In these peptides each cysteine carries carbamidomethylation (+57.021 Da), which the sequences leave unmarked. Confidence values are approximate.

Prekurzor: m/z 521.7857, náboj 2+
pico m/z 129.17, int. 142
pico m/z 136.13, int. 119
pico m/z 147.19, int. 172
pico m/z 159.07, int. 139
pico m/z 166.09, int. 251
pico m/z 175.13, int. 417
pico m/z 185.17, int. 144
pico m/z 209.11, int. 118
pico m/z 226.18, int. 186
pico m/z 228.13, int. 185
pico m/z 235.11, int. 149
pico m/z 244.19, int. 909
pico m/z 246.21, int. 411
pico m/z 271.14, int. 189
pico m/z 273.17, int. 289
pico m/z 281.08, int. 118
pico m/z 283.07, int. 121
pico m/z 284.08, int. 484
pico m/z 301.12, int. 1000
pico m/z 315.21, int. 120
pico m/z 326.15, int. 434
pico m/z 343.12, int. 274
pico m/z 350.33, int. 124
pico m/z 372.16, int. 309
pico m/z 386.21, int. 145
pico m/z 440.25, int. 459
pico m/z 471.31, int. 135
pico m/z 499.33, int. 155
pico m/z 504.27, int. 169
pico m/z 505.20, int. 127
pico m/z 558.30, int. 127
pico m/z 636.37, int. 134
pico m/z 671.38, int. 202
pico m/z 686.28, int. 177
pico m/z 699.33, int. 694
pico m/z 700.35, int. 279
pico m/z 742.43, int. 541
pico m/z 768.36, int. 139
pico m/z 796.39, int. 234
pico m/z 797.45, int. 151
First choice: YHALSNLPK
How sure: 0.99
Could also be: -
Formula: C48H75N13O13; Theoretical neutral mass: 1041.5607 Da; Explained intensity: 45%; Backbone bonds with an ion: 8 of 8; Organism: Homo sapiens; Neutral mass: 1041.557 Da; Peptide ends: one end was not made by the enzyme; Residues the ladder does not order: none
Peak annotations: b2 (301.12); y2 (244.19); y7 (742.43); y8^2 (440.25); b3 (372.16); a2 (273.17); y6 (671.38); y2-H2O (226.18); b6 (686.28); y1 (147.19); y1-H2O (129.17); y4 (471.31); y5 (558.30); b2-H2O (283.07)

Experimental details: Species: Homo sapiens. Sample details: run type: fraction series; strain: HCCLM3; material: cultured cells; health: hepatocellular carcinoma; medium: DMEM with 10% fetal bovine serum; extract: whole-cell lysate tryptic peptides, high-pH reversed-phase fractionated; fraction: 4. The protein sample was treated with trypsin for digestion. The mass spectrometer used was Q Exactive HF, with HCD as the fragmentation method. MS2 resolution: low (0.5 m/z tolerance).